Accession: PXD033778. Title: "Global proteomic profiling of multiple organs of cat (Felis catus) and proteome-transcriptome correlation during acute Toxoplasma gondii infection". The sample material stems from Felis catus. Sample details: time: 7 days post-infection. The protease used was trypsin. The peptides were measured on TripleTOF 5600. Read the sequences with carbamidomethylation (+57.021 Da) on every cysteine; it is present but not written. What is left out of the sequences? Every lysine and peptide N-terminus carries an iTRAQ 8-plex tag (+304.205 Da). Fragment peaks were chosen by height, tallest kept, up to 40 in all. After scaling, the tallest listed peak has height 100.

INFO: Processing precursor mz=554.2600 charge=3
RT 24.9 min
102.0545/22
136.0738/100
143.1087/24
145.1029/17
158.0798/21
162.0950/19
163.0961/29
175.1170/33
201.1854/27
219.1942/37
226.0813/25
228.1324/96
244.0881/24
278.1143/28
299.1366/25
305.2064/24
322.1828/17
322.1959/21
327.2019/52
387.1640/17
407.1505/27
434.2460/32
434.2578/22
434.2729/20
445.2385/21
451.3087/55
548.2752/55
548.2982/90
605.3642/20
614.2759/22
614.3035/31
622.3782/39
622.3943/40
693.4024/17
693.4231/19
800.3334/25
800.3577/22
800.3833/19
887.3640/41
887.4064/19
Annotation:
- immonium E, 102.0545
- immonium Y, 136.0738
- y1+, 175.1170
- y4-NH3++, 299.1366
- y2+, 322.1828
- b1+, 434.2578
- b2+, 548.2982
- y10++, 614.2759
- y4+, 614.3035
- y6+, 800.3577
- y7+, 887.4064
Proposed peptides: {"ENPESGEYEFR": "99%"}
Chemical formula: C65[13C]7H105N18[15N]O26
Calculated mass: 1659.7683 Da
Mass error: -6.1 ppm
Share of listed intensity explained: 31%
Bond coverage: 7 of 10
Source protein: Mitochondrial import inner membrane translocase subunit Tim21 (TIMM21, A0ABI7X629)
Neutral mass: 1659.758 Da
Stretches of unproven order: P3-E4, G6-E7, Y8-E9